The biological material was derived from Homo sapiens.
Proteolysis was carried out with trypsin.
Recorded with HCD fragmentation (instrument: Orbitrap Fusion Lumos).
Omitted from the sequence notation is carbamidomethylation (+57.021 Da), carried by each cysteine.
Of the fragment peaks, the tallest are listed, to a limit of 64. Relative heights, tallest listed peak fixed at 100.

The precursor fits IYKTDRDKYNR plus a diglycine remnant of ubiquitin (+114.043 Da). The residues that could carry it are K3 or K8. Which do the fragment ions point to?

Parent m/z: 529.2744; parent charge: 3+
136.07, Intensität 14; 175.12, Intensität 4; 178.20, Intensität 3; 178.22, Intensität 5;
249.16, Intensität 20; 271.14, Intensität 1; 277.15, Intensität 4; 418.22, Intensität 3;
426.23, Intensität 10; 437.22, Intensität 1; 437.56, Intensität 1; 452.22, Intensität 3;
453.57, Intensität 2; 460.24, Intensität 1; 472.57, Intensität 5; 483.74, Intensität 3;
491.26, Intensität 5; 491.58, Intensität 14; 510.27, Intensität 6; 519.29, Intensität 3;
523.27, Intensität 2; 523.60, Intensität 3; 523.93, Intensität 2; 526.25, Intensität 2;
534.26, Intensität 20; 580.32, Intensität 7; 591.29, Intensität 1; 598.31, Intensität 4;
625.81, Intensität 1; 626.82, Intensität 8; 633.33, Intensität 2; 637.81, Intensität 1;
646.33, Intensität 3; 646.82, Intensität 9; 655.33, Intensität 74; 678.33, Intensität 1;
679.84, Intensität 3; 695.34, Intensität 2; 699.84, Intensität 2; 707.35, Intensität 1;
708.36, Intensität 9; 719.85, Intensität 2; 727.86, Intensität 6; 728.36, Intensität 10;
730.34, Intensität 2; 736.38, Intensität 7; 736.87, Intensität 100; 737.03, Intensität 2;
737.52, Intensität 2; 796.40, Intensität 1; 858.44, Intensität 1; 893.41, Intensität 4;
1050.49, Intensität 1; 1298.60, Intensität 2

For y6^2+ at 426.23, y8^2+ at 534.26 and y4 at 580.32, K3 gives a match and placement on K8 gives none. The modification is on K3: IYK[GG]TDRDKYNR.

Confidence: almost certain
Explained peaks: 136.07 imm. Y, 175.12 y1, 249.16 a2, 277.15 b2, 426.23 y6^2+, 437.22 y9^3+, 437.56 y9^3+ iso1, 452.22 y3, 483.74 y7^2+, 491.58 y10^3+, 519.29 b3, 523.27 precursor-H2O^3+, 523.60 precursor-NH3^3+, 534.26 y8^2+, 580.32 y4, 646.33 y9-H2O^2+, 646.82 y9-NH3^2+, 655.33 y9^2+, 695.34 y5, 727.86 y10-H2O^2+, 728.36 y10-NH3^2+, 736.87 y10^2+, 1050.49 y8-NH3